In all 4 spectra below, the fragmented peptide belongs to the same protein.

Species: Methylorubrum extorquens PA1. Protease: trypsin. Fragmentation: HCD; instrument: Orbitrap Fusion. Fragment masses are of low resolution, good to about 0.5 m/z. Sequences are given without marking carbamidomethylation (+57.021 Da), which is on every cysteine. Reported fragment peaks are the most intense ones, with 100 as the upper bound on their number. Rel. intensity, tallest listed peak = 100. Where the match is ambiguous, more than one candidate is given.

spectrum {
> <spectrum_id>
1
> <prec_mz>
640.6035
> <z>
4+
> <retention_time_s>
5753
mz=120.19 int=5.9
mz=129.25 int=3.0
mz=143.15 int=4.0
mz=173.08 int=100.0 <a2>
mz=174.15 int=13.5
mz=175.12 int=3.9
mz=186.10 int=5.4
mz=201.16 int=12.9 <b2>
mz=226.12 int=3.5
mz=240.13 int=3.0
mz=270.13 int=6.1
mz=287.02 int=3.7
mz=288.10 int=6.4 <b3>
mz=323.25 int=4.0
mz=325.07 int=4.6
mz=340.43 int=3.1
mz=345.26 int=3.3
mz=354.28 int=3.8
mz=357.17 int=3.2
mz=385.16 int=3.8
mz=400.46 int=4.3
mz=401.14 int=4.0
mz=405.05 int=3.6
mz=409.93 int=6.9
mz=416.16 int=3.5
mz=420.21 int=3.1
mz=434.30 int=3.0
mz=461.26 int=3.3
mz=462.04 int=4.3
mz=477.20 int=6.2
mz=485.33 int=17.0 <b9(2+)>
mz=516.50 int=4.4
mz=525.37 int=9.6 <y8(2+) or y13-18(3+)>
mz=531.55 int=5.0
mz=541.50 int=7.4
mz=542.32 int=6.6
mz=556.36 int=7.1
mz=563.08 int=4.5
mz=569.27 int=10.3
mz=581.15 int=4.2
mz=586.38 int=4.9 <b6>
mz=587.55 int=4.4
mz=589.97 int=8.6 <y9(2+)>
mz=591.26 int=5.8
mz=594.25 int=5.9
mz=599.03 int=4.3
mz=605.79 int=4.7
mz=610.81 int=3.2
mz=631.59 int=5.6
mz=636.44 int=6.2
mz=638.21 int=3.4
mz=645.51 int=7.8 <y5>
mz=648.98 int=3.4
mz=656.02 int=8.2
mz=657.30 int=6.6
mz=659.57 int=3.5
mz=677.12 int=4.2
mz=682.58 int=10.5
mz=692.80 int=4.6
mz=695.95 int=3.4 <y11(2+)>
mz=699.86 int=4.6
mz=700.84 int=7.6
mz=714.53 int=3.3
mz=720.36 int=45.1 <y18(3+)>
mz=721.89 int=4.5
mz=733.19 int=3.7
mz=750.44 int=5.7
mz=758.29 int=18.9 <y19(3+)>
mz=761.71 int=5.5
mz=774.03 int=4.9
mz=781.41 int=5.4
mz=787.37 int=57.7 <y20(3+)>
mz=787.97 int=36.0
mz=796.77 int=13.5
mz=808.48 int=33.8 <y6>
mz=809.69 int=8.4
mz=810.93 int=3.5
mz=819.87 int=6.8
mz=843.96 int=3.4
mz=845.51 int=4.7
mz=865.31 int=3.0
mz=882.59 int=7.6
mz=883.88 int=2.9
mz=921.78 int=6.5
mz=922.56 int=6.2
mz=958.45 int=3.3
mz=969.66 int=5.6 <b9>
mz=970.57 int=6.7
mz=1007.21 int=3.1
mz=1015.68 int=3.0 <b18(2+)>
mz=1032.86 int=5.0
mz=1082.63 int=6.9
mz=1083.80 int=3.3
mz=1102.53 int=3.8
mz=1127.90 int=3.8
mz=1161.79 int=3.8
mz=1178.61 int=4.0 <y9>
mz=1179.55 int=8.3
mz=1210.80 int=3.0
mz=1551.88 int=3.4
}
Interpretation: SLSLNANRIEALVEQLYDINKR
Confidence in the match: confident, 99%

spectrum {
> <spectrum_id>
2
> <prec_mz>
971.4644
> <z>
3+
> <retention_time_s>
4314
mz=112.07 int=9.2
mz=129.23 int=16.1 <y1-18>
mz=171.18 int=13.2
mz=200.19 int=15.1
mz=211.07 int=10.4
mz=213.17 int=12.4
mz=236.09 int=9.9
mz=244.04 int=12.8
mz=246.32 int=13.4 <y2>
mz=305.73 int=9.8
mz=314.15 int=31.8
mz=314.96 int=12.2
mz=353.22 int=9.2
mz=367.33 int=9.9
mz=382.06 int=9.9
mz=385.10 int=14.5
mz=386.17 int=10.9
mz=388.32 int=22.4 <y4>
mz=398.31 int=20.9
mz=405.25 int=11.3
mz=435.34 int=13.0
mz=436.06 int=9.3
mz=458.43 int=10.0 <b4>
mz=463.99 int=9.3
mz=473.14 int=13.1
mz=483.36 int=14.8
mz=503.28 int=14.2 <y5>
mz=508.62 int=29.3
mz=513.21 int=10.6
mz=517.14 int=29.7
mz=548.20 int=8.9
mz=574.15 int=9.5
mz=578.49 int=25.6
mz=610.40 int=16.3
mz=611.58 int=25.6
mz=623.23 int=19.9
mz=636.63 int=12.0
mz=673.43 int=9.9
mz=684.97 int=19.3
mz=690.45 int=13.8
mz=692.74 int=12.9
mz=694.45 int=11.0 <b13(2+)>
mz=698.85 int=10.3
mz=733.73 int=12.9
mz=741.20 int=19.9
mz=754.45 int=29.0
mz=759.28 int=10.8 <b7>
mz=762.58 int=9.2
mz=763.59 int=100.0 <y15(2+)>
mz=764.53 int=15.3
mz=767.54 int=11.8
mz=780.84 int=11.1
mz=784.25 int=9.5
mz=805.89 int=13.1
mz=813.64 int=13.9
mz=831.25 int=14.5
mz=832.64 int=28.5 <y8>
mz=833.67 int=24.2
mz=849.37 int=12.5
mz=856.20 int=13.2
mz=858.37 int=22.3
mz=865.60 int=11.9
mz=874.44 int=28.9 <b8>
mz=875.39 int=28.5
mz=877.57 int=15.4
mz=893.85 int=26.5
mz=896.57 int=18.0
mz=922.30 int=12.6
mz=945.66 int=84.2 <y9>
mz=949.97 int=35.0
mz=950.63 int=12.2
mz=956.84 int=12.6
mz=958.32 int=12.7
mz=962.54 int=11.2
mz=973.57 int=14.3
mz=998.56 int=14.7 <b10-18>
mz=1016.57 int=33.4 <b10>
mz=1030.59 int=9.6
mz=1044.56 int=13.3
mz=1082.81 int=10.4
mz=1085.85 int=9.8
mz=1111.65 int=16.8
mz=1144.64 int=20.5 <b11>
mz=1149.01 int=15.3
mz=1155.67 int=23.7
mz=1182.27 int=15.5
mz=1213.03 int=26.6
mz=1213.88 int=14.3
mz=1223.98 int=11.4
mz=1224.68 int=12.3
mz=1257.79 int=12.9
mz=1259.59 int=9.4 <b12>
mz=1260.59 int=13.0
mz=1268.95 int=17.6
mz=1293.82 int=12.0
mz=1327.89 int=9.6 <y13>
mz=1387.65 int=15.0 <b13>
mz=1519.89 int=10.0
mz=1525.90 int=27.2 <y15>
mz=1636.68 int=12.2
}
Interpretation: ATERDDADAAQDQPTDGPLLDLTDAAVK
Confidence in the match: confident, 99%

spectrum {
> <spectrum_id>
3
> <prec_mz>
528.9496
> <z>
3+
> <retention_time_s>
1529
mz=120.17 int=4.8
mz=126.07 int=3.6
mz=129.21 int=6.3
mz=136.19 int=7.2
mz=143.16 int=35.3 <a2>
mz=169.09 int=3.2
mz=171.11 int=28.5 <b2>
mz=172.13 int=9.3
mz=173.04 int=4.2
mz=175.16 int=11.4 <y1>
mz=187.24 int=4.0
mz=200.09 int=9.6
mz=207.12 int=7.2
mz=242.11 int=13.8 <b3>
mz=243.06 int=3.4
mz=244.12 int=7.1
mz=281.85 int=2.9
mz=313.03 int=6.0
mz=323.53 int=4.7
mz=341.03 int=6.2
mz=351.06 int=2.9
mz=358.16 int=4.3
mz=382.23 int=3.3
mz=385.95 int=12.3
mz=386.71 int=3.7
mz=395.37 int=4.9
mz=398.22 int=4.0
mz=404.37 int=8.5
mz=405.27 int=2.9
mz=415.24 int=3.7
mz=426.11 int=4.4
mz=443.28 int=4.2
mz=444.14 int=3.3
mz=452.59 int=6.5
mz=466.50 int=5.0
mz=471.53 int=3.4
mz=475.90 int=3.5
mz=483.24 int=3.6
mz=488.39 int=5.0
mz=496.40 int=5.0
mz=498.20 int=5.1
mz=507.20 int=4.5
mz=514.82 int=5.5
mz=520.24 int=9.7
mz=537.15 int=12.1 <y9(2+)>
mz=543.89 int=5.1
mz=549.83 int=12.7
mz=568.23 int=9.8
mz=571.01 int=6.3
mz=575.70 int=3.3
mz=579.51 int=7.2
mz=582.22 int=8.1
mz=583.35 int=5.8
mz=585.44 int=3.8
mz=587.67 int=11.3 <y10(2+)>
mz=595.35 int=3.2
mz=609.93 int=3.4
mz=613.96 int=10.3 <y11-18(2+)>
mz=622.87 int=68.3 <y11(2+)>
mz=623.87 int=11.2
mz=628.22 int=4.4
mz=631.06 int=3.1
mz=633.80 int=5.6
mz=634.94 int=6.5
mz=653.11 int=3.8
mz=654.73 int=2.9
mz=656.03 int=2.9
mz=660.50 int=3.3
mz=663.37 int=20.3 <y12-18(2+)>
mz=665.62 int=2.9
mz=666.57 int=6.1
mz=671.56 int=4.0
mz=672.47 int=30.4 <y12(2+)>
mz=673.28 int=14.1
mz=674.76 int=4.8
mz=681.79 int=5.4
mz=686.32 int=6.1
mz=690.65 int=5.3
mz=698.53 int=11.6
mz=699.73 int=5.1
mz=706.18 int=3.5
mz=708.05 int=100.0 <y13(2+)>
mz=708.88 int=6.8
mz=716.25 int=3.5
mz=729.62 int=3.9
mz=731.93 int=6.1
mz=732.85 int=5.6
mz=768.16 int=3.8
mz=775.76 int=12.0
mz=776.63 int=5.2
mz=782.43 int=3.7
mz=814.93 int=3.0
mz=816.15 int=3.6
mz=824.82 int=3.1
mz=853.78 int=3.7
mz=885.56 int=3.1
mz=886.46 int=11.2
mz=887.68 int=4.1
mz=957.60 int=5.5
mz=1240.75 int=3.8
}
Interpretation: AVAVATPTTREPTDR
Confidence in the match: confident, 99%

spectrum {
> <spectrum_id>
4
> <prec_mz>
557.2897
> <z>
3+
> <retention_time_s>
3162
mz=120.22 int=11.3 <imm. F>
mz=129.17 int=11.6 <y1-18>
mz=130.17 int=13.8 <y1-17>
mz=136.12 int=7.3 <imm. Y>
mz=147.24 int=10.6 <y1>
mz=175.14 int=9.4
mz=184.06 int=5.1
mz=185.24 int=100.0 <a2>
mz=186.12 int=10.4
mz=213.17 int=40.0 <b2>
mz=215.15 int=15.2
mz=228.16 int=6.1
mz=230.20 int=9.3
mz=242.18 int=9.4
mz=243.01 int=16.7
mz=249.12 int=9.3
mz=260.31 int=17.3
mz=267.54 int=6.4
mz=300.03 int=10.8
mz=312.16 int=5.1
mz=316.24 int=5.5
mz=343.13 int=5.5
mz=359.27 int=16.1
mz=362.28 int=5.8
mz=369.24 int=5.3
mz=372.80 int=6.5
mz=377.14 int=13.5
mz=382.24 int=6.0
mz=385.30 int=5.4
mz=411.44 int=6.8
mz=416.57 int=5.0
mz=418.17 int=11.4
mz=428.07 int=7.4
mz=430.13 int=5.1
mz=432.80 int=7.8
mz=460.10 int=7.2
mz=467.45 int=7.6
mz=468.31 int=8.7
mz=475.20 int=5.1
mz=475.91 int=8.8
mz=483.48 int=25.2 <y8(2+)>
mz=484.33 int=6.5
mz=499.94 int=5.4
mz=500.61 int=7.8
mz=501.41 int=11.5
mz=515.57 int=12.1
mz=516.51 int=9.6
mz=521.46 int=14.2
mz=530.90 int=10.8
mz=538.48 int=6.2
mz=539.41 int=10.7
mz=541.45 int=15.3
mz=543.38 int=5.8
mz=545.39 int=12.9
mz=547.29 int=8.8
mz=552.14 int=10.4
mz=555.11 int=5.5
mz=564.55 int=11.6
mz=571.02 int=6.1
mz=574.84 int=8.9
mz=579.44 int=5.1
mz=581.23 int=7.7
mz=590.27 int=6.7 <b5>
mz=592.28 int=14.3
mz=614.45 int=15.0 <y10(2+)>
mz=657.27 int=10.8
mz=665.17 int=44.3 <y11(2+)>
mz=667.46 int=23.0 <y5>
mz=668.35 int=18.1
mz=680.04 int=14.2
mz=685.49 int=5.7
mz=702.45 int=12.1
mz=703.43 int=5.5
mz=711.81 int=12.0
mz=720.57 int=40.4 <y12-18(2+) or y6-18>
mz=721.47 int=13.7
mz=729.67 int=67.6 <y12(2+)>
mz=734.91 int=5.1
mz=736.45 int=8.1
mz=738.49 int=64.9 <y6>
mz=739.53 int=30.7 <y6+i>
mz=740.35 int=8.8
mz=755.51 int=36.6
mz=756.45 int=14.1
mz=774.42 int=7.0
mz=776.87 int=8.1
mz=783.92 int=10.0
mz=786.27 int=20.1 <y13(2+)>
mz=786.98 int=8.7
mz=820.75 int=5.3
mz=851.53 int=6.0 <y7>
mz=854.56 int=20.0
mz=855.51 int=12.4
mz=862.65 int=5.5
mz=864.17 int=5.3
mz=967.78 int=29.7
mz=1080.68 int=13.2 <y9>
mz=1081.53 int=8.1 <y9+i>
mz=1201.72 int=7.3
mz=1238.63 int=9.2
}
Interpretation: VLETFDNIASNYRK
Confidence in the match: confident, 99%

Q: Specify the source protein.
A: RNA polymerase sigma factor RpoD (rpoD, A0A2N9AYB8).

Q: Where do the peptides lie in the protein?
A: ATERDDADAAQDQPTDGPLLDLTDAAVK (5-32), AVAVATPTTREPTDR (116-130), VLETFDNIASNYRK (259-272), SLSLNANRIEALVEQLYDINKR (311-332).

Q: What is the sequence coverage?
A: 79 out of 666 residues (12%).